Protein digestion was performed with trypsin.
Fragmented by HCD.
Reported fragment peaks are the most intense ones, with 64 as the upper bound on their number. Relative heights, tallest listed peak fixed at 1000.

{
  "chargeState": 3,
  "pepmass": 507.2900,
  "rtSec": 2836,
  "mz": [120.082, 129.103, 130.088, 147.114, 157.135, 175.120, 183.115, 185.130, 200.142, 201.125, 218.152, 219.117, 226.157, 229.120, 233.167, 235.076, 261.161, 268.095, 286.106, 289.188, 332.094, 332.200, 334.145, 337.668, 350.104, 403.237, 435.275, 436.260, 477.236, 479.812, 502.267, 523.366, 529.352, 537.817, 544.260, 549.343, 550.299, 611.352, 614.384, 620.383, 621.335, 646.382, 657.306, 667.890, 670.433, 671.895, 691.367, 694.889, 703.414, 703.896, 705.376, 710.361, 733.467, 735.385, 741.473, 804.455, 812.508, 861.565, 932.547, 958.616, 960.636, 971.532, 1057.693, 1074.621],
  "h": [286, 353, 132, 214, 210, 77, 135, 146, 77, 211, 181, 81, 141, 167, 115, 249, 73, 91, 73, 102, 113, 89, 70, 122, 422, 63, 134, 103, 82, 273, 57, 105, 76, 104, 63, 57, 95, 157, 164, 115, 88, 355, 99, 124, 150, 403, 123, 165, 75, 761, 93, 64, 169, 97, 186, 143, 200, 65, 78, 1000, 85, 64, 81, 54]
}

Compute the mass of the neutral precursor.
(m/z − 1.00728) × 3 = 1518.848 Da.

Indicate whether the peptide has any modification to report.
Yes, modified as follows: oxidation on M4.

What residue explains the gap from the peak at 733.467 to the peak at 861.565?
Peak-to-peak difference 128.098; matches lysine (K), residue mass 128.095.

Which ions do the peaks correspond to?
147.114: y1 +K
218.152: y2 +A
289.188: y3 +A
436.260: y4 +F
549.343: y5 +L
620.383: y6 +A
733.467: y7 +L
861.565: y8 +K
958.616: y9 +P
479.812: y9^2+
1057.693: y10 +V
529.352: y10^2+
646.382: y12^2+ +SM[+15.9949]
703.896: y13^2+ +D
229.120: b2 +ID
971.532: b9
129.103: y1-H2O
130.088: y1-NH3
200.142: y2-H2O
614.384: y12-CH4SO^2+
671.895: y13-CH4SO^2+
694.889: y13-H2O^2+
201.125: a2
157.135: internal LA-CO
185.130: internal LA
219.117: internal FA
226.157: internal PK
233.167: internal LF-CO
235.076: internal SM[+15.9949]
261.161: internal LF
332.094: internal DSM[+15.9949]-H2O
332.200: internal ALF
334.145: internal SM[+15.9949]V
350.104: internal DSM[+15.9949]
403.237: internal ALFA
523.366: internal PKLAL
670.433: internal PKLALF
120.082: immonium F

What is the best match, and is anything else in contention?
IDSM[+15.9949]VPKLALFAAK 90%

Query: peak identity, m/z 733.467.
The ion y7 accounts for m/z 733.467: the last 7 residues (LALFAAK), charge 1+.

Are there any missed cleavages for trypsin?
Uncut after K7; total 1.